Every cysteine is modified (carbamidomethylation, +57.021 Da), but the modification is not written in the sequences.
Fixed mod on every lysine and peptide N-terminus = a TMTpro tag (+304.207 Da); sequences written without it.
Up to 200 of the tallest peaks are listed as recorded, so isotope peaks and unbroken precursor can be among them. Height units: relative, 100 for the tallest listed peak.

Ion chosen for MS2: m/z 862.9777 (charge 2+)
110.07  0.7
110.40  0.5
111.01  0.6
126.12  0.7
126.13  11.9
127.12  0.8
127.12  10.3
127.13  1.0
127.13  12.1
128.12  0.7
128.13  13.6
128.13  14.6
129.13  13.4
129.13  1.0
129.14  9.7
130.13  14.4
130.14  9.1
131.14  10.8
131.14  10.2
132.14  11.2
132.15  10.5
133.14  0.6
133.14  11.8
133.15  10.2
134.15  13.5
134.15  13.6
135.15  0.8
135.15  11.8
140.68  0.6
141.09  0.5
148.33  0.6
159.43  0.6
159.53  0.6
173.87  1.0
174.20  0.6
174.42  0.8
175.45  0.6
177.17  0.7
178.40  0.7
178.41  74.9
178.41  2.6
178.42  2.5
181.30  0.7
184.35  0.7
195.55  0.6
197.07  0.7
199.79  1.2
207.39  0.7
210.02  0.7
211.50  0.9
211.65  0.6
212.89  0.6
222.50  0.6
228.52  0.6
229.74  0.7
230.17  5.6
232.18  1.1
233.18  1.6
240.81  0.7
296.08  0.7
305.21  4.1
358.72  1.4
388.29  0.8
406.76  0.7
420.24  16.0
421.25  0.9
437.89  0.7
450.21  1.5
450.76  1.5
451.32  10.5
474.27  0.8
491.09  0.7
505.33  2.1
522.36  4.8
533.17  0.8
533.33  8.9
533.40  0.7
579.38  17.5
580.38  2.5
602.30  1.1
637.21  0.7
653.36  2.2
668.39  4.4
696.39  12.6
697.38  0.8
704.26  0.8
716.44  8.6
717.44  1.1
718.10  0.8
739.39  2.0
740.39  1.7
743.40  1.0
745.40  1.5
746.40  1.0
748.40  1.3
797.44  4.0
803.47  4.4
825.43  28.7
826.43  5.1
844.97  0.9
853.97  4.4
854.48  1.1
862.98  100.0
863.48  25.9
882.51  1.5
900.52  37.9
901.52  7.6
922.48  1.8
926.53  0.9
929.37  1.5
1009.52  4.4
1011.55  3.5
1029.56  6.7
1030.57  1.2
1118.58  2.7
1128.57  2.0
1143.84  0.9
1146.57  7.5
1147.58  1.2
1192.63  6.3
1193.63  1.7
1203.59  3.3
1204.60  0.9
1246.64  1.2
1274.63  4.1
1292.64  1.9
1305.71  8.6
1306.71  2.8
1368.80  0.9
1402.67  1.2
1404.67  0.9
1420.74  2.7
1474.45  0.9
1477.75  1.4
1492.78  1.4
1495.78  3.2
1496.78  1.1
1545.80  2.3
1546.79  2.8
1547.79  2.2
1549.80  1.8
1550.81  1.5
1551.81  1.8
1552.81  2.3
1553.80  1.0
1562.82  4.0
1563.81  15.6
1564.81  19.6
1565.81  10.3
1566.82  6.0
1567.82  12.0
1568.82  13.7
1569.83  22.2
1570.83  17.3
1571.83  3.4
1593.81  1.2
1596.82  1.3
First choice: DLYEPSHGAK (very high, 99%)
Modified residues: only the fixed ones
Formula: C65[13C]14H123N15[15N]4O23
Monoisotopic mass: 1723.9390 Da
Mass error: +1.1 ppm
Share of listed intensity explained: 68%
Peak annotations:
* 862.98 = parent(2+)
* 900.52 = y6
* 825.43 = b4
* 863.48 = parent(2+) iso1
* 579.38 = y3
* 420.24 = b1
* 128.13 = reporter
* 130.13 = reporter
* 134.15 = reporter
* 128.13 = reporter
* 134.15 = reporter
* 129.13 = reporter
* 696.39 = b3
* 127.13 = reporter
* 126.13 = reporter
* 133.14 = reporter
* 135.15 = reporter
* 132.14 = reporter
* 131.14 = reporter
* 451.32 = y1
* 132.15 = reporter
* 127.12 = reporter
* 133.15 = reporter
* 131.14 = reporter
* 129.14 = reporter
* 130.14 = reporter
* 533.33 = b2
* 1305.71 = y9
* 716.44 = y4
* 901.52 = y6 iso1
* 1146.57 = b7
* 1029.56 = y7
* 1192.63 = y8
* 826.43 = b4 iso1
* 522.36 = y2
* 853.97 = parent-H2O(2+)
* 668.39 = a3
* 803.47 = y5
* 1009.52 = b6
* 1274.63 = b9
* 305.21 = whole tag
* 797.44 = a4
* 1011.55 = y7-H2O
* 1203.59 = b8
* 1306.71 = y9 iso1
* 1118.58 = a7
* 580.38 = y3 iso1
* 653.36 = y9(2+)
* 505.33 = a2
* 1128.57 = b7-H2O
* 922.48 = b5
* 1193.63 = y8 iso1
* 882.51 = y6-H2O
* 450.21 = internal PSHGA
* 450.76 = y6(2+)
* 1246.64 = a9
* 1030.57 = y7 iso1
* 1147.58 = b7 iso1
* 602.30 = b8(2+)
* 717.44 = y4 iso1
* 854.48 = parent-H2O(2+) iso1
* 127.13 = reporter
* 129.13 = reporter
* 1204.60 = b8 iso1
* 421.25 = b1 iso1
* 127.12 = reporter
* 135.15 = reporter
* 128.12 = reporter
* 110.07 = imm. H
* 126.12 = reporter
* 133.14 = reporter

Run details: The sample was sourced from Homo sapiens. Digestion protease: trypsin. Fragmentation: HCD; instrument: Orbitrap Fusion Lumos.